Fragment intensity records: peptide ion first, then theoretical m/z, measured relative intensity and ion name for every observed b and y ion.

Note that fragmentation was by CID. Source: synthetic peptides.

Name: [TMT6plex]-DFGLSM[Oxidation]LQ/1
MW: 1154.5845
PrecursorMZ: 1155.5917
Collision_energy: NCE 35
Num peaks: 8
345.1971 60 b1
492.2656 190 b2
549.2870 200 b3
662.3711 470 b4
749.4031 480 b5
811.4019 40 y7
896.4385 589 b6
1009.5226 999 b7

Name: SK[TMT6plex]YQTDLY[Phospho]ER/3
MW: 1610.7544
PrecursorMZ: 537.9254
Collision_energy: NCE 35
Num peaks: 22
175.1190 140 y1
304.1616 110 y2
304.6839 30 b3++
330.6413 40 y4++
368.7132 260 b4++
388.1548 60 y5++
419.2370 290 b5++
438.6786 200 y6++
445.2972 779 b2
476.7505 160 b6++
502.7079 999 y7++
533.2925 20 b7++
547.1912 310 y3
584.2396 230 y8++
608.3605 280 b3
654.8074 60 b8++
660.2753 260 y4
719.3287 579 b9++
736.4191 170 b4
775.3022 440 y5
837.4668 10 b5
876.3499 480 y6

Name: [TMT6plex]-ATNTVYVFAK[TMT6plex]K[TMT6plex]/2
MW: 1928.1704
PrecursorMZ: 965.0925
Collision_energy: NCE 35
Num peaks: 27
301.2073 80 b1
376.2757 160 y1
402.2550 80 b2
516.2979 170 b3
525.8574 20 y5++
607.3891 80 y6++
617.3456 480 b4
656.9233 60 y7++
707.4471 50 y8++
716.4140 589 b5
733.5336 380 y2
764.4686 40 y9++
777.4583 450 b10++
804.5707 480 y3
814.9924 230 y10++
879.4774 779 b6
951.6392 639 y4
978.5458 420 b7
1050.7075 470 y5
1125.6141 260 b8
1196.6512 190 b9
1213.7709 999 y6
1312.8394 310 y7
1413.8870 180 y8
1527.9299 140 y9
1553.9092 180 b10
1628.9775 170 y10

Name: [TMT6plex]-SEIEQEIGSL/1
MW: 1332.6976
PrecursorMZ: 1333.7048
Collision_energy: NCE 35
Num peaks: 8
446.2448 110 b2
559.3289 110 b3
688.3715 270 b4
816.4301 310 b5
945.4727 999 b6
1058.5568 849 b7
1115.5781 380 b8
1202.6102 390 b9

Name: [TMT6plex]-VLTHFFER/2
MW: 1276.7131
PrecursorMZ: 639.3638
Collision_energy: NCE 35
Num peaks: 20
304.1616 40 y2
329.2386 400 b1
340.7183 240 b4++
368.1823 20 y5++
414.2525 330 b5++
418.7061 110 y6++
442.3227 270 b2
451.2299 80 y3
475.2481 20 y7++
487.7867 230 b6++
543.3704 300 b3
552.3080 270 b7++
598.2984 150 y4
680.4293 340 b4
735.3573 260 y5
827.4977 290 b5
836.4050 430 y6
949.4890 999 y7
974.5661 539 b6
1103.6086 679 b7